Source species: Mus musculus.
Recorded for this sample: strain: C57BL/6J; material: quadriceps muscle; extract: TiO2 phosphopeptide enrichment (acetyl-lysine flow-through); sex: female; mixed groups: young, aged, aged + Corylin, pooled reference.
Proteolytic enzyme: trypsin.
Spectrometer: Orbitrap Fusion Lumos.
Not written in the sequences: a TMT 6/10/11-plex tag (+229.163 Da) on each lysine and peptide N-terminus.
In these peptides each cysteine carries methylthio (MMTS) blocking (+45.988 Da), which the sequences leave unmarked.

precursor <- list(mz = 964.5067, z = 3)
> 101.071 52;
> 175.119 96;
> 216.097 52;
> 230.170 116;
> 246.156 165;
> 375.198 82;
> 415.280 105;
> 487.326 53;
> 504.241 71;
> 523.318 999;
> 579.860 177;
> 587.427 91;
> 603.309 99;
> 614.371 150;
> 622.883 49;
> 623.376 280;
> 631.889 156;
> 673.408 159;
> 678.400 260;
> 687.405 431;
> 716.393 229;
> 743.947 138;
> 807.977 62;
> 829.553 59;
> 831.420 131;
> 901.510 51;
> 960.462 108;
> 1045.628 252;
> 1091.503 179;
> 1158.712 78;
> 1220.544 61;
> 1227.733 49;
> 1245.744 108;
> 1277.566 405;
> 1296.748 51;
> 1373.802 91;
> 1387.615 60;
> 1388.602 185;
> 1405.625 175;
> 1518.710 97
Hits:
1. KLETDISQIQGEMEDIVQ[Deamidated]EAR, 0.99
Elemental formula: C117[13C]8H209N29[15N]2O44S | Mass error: -0.6 ppm | Cleavages seen: 18 of 20 | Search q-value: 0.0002 | Observed mass: 2890.498 Da | Order not fixed by the main ion series: L2-E3, T4-D5
What each peak is:
175.119: y1
246.156: y2
375.198: y3
504.241: y4
603.309: y5
716.393: y6
831.420: y7
960.462: y8
1091.503: y9
1220.544: y10
1277.566: y11
1405.625: y12
1518.710: y13
587.427: b1
829.553: b3
415.280: b3++
1045.628: b5
523.318: b5++
1158.712: b6
579.860: b6++
1245.744: b7
623.376: b7++
1373.802: b8
687.405: b8++
743.947: b9++
807.977: b10++
1387.615: y12-H2O
1388.602: y12-NH3
1227.733: b7-H2O
614.371: b7-H2O++
678.400: b8-H2O++
216.097: internal SQ
101.071: imm Q
230.170: intact tag